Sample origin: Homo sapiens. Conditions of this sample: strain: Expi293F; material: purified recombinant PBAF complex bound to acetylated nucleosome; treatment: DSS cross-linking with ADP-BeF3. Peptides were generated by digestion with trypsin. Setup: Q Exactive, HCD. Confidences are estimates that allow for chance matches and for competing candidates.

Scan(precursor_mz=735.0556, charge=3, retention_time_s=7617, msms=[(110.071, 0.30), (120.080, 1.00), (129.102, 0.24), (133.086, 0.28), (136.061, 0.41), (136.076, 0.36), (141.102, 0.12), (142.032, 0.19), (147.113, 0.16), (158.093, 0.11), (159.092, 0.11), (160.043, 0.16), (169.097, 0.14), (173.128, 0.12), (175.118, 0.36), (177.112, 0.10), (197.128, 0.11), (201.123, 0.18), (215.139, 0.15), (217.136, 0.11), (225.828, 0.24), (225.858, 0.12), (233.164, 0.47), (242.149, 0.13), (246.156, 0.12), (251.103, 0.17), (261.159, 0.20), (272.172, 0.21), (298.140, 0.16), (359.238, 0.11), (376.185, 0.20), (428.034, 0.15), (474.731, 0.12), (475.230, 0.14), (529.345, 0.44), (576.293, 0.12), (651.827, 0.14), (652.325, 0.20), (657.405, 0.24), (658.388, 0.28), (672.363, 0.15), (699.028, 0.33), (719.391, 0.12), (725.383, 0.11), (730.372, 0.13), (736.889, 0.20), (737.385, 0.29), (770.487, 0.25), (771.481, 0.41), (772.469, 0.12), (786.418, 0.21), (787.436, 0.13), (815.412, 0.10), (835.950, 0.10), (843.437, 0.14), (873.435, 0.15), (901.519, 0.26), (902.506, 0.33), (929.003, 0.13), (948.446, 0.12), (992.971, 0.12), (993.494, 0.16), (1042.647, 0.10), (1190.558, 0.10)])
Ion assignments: 120.080 [F immonium] | 233.164 [a2] | 529.345 [y5] | 175.118 [y1] | 901.519 [y8] | 770.487 [y7] | 657.405 [y6] | 261.159 [b2] | 376.185 [b3] | 298.140 [int. PAE] | 873.435 [b8] | 576.293 [b5] | 246.156 [y2] | 359.238 [y3] | 158.093 [y1-NH3]
Possible sequences:
1. FIDISPAEMANLMLQGLLAR | 99%
Modifications: none
Precursor error: -4.1 ppm
Share of listed intensity explained: 32%
Cleavages seen: 11 of 19
Protein match: Chromatin-remodeling ATPase INO80 (INO80, Q9ULG1)
Residues: 893-912
Stretches of unproven order: F1-I2, I4-S5, P6-E8, M9-L12, G16-L17